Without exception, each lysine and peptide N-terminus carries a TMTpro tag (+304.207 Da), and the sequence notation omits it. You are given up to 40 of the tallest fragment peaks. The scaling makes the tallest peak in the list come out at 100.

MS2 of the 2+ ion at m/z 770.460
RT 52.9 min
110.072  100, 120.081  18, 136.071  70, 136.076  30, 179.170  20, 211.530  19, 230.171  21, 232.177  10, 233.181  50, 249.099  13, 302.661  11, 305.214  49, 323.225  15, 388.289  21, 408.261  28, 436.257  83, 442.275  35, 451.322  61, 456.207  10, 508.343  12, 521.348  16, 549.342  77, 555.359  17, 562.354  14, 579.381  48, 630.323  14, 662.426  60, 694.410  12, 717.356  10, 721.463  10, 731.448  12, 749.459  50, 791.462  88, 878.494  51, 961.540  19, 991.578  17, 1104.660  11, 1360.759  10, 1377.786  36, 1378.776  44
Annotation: 451.322 -> y(1), 579.381 -> y(2), 694.410 -> y(3), 791.462 -> y(4), 878.494 -> y(5), 991.578 -> y(6), 1104.660 -> y(7), 436.257 -> b(1), 549.342 -> b(2), 662.426 -> b(3), 749.459 -> b(4), 961.540 -> b(6), 562.354 -> y(2)-NH3, 731.448 -> b(4)-H2O, 408.261 -> a(1), 521.348 -> a(2), 721.463 -> a(4), 305.214 -> whole tag
Ranked matches:
1) MLLSPDQK (99%)
Modifications: only the fixed ones | Molecular formula: C56[13C]14H120N12[15N]4O19S | Matched intensity: 55% | Bonds covered: 7 of 7 | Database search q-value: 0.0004 | Residues whose order the peaks leave open: none

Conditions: The sample material stems from Mus musculus. Conditions of this sample: material: whole brain. The proteins had been digested by trypsin. Instrument: Q Exactive HF-X; fragmentation: HCD.